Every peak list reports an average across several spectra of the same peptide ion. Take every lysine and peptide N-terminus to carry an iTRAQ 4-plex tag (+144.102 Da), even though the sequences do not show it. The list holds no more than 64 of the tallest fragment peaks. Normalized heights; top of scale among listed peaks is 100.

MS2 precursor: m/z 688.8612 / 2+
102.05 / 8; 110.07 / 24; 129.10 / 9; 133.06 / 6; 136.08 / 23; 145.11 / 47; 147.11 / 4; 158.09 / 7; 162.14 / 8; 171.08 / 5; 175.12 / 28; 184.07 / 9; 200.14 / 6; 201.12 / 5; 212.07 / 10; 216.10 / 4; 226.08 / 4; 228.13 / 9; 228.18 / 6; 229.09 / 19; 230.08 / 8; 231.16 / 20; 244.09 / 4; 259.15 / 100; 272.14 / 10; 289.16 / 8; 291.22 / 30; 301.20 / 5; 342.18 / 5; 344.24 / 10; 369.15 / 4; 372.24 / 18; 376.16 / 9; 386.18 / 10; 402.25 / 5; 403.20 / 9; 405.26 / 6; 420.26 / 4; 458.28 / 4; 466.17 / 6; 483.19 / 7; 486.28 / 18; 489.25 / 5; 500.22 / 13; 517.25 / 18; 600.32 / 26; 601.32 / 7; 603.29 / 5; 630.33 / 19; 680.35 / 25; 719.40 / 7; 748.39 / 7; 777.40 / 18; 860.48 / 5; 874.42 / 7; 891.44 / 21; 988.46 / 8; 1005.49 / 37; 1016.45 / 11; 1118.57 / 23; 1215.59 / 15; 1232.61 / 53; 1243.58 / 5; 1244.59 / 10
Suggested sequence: NINNFINNNR (confidence 99%)
Chemical formula: C55[13C]3H93N20[15N]O18
Intensity explained: 64%
Labelled peaks:
mz,ion
259.15,b1+
145.11,intact tag
1005.49,y8+
175.12,y1+
600.32,b4+
680.35,parent-NH3++
1118.57,y9+
891.44,y7+
231.16,a1+
630.33,y5+
229.09,internal NN
372.24,b2+
517.25,y4+
777.40,y6+
486.28,b3+
500.22,y4-NH3+
344.24,a2+
272.14,y2-NH3+
386.18,y3-NH3+
376.16,internal NNF
228.13,internal IN
403.20,y3+
988.46,y8-NH3+
289.16,y2+
158.09,y1-NH3+
601.32,b4+ 13C
874.42,y7-NH3+
200.14,internal IN-CO
489.25,internal INNF
860.48,b6+
342.18,internal INN
458.28,a3+

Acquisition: Sample: Plasmodium falciparum. Precursors were fragmented using HCD.